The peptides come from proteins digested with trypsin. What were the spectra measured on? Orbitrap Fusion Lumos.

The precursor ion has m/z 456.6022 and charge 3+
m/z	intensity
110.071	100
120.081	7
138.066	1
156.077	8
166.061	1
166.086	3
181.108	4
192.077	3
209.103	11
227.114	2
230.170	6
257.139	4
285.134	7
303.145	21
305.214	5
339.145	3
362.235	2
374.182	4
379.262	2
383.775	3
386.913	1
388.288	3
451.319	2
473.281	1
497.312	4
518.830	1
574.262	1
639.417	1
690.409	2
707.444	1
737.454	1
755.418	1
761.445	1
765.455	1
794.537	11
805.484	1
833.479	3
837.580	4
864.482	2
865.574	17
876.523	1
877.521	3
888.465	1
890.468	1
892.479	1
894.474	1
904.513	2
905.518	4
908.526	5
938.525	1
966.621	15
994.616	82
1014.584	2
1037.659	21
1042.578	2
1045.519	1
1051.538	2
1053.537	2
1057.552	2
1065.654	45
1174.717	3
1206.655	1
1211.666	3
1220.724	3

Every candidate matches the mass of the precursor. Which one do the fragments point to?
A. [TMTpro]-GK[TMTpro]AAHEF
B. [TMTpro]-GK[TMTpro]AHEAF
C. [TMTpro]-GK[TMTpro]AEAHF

C

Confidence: high, 99%
Peak assignments: 110.071 Imm-H, 120.081 Imm-F, 166.086 y1, 181.108 internal AH-CO, 209.103 internal AH, 285.134 y2-H2O, 303.145 y2, 305.214 tag ion, 362.235 b1, 374.182 y3, 574.262 y5, 794.537 b2, 837.580 a3, 865.574 b3, 966.621 a4, 994.616 b4, 1037.659 a5, 1065.654 b5